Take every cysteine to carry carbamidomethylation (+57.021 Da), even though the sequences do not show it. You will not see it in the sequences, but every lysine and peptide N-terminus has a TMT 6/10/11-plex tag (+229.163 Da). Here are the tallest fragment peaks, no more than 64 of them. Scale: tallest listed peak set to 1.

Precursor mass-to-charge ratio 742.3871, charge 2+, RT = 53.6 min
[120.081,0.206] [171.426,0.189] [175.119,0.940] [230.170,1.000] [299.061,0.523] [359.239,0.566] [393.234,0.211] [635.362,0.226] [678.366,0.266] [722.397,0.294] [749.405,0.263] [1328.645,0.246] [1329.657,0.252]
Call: YGVEAFNDALR
Conf.: confident, 99%
Mods: only the fixed ones
Precursor mass error: -4.9 ppm
Matched intensity: 67%
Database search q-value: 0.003
Source protein: Dehydrogenase/reductase SDR family member 9 (dhrs9, Q6PBR3)
Protein positions: 181-191
Species: Danio rerio
Precursor neutral mass: 1482.760 Da
Order not shown by the fragments: G2-E4, F6-D8, A9-L10
Marked peaks: 120.081 [imm(F)], 175.119 [y1], 230.170 [cleaved tag], 359.239 [y3], 393.234 [b1], 678.366 [b4], 749.405 [b5]

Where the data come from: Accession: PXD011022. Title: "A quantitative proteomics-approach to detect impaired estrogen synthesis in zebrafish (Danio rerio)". Sample from Danio rerio. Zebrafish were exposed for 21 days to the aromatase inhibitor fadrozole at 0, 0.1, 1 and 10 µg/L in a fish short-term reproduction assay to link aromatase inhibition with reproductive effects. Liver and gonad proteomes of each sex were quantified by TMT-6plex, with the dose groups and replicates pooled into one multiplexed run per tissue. Recorded for this sample: material: liver; time: 21 days exposure. Digestion enzyme: trypsin. Data acquired on Q Exactive.